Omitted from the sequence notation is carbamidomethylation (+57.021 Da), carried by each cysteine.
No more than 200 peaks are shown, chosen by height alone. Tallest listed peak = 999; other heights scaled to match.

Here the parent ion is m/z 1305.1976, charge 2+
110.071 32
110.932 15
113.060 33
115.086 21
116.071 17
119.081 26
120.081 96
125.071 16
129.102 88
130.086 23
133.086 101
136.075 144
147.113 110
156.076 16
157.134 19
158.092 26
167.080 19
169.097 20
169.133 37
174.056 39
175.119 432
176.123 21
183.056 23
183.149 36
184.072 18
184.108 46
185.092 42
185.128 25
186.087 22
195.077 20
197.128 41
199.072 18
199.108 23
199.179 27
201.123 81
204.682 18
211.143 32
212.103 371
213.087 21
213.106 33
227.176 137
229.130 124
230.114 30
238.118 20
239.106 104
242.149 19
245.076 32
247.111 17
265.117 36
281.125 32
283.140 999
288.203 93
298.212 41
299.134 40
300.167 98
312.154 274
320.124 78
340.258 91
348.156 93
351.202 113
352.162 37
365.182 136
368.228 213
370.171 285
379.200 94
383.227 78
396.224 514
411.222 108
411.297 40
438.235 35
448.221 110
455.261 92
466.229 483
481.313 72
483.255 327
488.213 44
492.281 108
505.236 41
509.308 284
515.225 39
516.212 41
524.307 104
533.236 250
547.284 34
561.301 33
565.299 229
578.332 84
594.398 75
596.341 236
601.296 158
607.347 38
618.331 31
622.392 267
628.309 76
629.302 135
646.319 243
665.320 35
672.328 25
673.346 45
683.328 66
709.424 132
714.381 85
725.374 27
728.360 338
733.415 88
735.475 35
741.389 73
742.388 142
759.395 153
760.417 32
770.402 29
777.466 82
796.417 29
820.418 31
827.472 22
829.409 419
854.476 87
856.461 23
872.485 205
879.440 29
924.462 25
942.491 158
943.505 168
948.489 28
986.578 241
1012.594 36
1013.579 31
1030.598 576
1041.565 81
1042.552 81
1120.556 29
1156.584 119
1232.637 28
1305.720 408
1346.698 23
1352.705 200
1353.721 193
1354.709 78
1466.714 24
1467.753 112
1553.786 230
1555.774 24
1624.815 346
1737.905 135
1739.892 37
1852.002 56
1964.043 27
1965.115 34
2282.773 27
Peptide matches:
  YSPNAILLIASNPVDVLTYVTW[Dioxidation]K [very likely]
Formula: C122H189N27O36; Precursor mass error: +0.7 ppm; Share of listed intensity explained: 50%; Backbone bonds with an ion: 17 of 22; Observed mass: 2608.381 Da; Order not fixed by the main ion series: Y1-P3, N4-A5, S11-N12, P13-V14
Annotated peaks: 129.10 -> y1-H2O, 130.09 -> y1-NH3, 136.08 -> Imm-Y, 147.11 -> y1, 281.13 -> internal-SPN-H2O, 283.14 -> internal-PNA, 298.21 -> internal-AIL, 299.13 -> internal-SPN, 312.15 -> internal-PVD, 340.26 -> internal-ILL, 348.16 -> b3, 365.18 -> y2, 370.17 -> internal-SPNA, 396.22 -> internal-PNAI, 411.22 -> internal-PVDV, 411.30 -> internal-AILL, 448.22 -> y3-H2O, 466.23 -> y3, 505.24 -> a5, 509.31 -> internal-PNAIL, 515.23 -> b5-H2O, 516.21 -> b5-NH3, 524.31 -> internal-PVDVL, 533.24 -> b5, 547.28 -> y4-H2O, 565.30 -> y4, 622.39 -> internal-PNAILL, 628.31 -> b6-H2O, 646.32 -> b6, 725.37 -> y12-NH3++, 728.36 -> y5, 741.39 -> b7-H2O, 759.40 -> b7, 829.41 -> y6, 854.48 -> b8-H2O, 872.49 -> b8, 942.49 -> y7, 1041.57 -> y8, 1156.58 -> y9, 1352.71 -> y11, 1553.79 -> y13, 1624.82 -> y14, 1737.91 -> y15

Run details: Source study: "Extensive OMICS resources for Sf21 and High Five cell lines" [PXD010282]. The study's record names Spodoptera frugiperda and Trichoplusia ni. Sample conditions: strain: Sf21; material: cells; extract: tryptic peptides, high pH reversed-phase prefractionated; method: MaxQuant Andromeda peak list, HCD FTMS. Protein digestion was performed with trypsin. Where isotope peaks gave a fragment's charge, it was converted to its singly charged m/z.